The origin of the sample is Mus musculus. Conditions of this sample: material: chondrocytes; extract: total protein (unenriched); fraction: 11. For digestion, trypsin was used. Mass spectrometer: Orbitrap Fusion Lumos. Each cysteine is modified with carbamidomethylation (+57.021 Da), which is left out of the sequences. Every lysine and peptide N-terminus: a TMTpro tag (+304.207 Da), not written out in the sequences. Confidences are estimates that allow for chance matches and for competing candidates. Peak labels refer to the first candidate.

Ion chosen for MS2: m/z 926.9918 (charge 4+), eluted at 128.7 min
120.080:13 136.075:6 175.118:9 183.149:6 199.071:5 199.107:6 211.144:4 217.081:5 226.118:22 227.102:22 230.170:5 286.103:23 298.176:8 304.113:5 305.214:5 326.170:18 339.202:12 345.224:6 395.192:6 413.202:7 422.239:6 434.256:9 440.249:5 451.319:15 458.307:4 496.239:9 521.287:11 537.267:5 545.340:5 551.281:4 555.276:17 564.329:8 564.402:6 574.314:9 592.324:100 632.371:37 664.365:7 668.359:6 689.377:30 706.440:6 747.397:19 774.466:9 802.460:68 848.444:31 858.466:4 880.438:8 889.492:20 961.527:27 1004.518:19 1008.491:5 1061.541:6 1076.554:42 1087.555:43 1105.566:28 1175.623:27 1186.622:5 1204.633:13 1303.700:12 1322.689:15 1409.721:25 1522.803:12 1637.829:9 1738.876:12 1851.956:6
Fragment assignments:
175.118: y1
345.224: y3
458.307: y4
545.340: y5
632.371: y6
747.397: y7
848.444: y8
961.527: y9
1076.554: y10
1175.623: y11
1322.689: y12
1409.721: y13
1522.803: y14
1637.829: y15
1738.876: y16
1851.956: y17
434.256: b1
521.287: b2
592.324: b3
689.377: b4
802.460: b5
889.492: b6
1004.518: b7
1105.566: b8
1204.633: b9
1303.700: b10
574.314: b3-H2O
1087.555: b8-H2O
1186.622: b9-H2O
564.329: a3
774.466: a5
183.149: PI-CO internal
199.071: DT-H2O internal
199.107: PE-CO internal
211.144: PI internal
217.081: DT internal
226.118: PQ internal
227.102: PE internal
286.103: SDT-H2O internal
298.176: PIS internal
304.113: SDT internal
326.170: VPE internal
339.202: PQL internal
413.202: PISD internal
440.249: PQLT internal
551.281: PEVPQ internal
555.276: PQLTD internal
664.365: PEVPQL internal
668.359: PQLTDL internal
120.080: imm. F
305.214: cleaved tag
First choice: ESAPISDTVVPEVPQLTDLSFVDITDSSIGLR - 99%
Modified residues: only the fixed ones | Error: +0.3 ppm | Share of listed intensity explained: 91% | From protein: Fibronectin (Fn1, P11276) | Position in protein: 1254-1285 | Residues the ladder does not order: P11-Q15, G30-L31